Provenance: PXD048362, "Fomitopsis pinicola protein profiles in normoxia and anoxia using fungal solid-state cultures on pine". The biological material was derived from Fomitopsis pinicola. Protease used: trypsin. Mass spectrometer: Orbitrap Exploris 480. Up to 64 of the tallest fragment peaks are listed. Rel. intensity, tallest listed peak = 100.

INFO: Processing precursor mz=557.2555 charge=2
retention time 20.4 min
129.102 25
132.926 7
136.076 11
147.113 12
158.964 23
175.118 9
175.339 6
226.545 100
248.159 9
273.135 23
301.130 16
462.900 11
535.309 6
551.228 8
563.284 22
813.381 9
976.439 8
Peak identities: y1 (147.113); y2 (248.159); y5 (563.284); y7 (813.381); y8 (976.439); b2 (301.130); b4 (551.228); y1-H2O (129.102); a2 (273.135); Imm-Y (136.076)
Candidate peptides:
1) HYSYPSMTK 99%
Mods: none
Chemical formula: C50H72N12O15S
Calculated monoisotopic mass: 1112.4961 Da
Matched intensity: 46%
Cleavages seen: 5 of 8